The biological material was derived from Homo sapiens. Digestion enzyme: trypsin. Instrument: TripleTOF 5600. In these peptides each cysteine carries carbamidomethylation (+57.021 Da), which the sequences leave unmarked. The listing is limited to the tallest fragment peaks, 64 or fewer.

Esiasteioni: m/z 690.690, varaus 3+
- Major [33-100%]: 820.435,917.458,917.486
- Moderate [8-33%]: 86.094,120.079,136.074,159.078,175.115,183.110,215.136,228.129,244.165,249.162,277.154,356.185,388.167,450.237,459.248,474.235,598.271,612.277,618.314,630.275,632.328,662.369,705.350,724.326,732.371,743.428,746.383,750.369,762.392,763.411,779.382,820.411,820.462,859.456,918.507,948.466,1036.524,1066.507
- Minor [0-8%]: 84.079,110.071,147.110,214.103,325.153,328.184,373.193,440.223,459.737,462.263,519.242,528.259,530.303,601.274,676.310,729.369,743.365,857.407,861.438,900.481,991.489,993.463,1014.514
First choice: LYIQNYTSAVPGTCLTIR
Match probability: 0.90
PTMs: only the fixed ones; Explained intensity: 37%; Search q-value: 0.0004; Precursor neutral mass: 2069.048 Da
Assigned peaks: {"immonium L/I": 86.094, "immonium Y": 136.074, "y_1+": 175.115, "a_2+": 249.162, "b_2+": 277.154, "y_8-H2O++": 450.237, "y_8++": 459.248, "y_5+": 662.369, "y_6-NH3+": 746.383, "y_6+": 763.411, "y_7+": 820.435, "y_8+": 917.486}